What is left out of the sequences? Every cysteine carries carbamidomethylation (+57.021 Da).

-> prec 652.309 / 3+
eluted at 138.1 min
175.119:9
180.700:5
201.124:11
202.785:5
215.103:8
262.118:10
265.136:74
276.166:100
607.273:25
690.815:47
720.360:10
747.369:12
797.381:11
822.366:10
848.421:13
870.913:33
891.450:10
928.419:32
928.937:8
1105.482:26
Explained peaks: {"y1": 175.119, "b2": 215.103, "internal FN": 262.118, "y2": 276.166, "y5": 607.273, "y13^2": 690.815, "y6": 720.360, "y15^2": 797.381, "y8": 848.421, "y16^2": 870.913, "y17^2": 928.419}
First choice: VDFNVPLNDAGAITDDTR plus a sodium ion in place of a proton (+21.982 Da), site not determined (prob. 0.90)
Precursor neutral mass: 1953.905 Da

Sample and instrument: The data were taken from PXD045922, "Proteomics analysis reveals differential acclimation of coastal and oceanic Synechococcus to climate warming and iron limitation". Conditions of this sample: organism: Synechococcus sp; material: cells; medium: Aquil synthetic seawater. Enzyme used for proteolysis: trypsin. Which instrument? Q Exactive.